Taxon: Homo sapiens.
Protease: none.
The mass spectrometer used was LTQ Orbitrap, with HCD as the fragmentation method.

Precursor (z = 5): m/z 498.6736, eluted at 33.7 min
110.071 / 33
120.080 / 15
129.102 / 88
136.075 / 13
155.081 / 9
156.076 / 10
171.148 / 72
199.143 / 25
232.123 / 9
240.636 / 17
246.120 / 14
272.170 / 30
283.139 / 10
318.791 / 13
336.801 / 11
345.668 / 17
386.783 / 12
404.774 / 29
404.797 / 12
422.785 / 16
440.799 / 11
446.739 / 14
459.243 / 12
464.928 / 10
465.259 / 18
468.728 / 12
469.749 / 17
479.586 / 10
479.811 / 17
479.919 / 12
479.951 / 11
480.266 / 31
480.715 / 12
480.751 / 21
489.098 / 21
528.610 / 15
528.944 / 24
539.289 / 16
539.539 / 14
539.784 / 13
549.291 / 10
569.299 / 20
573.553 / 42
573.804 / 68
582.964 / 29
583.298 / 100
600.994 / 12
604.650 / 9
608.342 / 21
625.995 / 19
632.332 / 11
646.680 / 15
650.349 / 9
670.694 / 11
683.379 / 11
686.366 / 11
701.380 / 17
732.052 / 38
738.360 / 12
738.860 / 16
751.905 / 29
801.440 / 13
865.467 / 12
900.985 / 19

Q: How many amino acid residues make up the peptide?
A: Length: 23 residues.

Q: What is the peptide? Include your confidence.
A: VVPGQAHAQVTWHKRGGSLPARH
Certainty: firm, 99%
Alternative assignments: nothing close

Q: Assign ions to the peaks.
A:
ion	m/z
y1+ +H	156.076
y4+ +PAR	480.266
y4++	240.636
y11++	608.342
y12++ +W	701.380
y13++ +T	751.905
y14++ +V	801.440
y15++ +Q	865.467
y16++ +A	900.985
y16+++	600.994
y17+++ +H	646.680
y20+++ +GQA	732.052
b2+ +VV	199.143
b19+++	670.694
y4-NH3++	232.123
a2+	171.148
internal PGQ	283.139
immonium H	110.071

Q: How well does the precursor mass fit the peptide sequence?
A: The calculated m/z is 498.6735, so the error is +0.2 ppm.

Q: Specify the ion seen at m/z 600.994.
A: At m/z 600.994: y16+++, corresponding to the last 16 residues (AQVTWHKRGGSLPARH), charge 3+.

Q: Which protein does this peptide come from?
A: Basement membrane-specific heparan sulfate proteoglycan core protein (HSPG2, P98160), residues 2174 to 2196.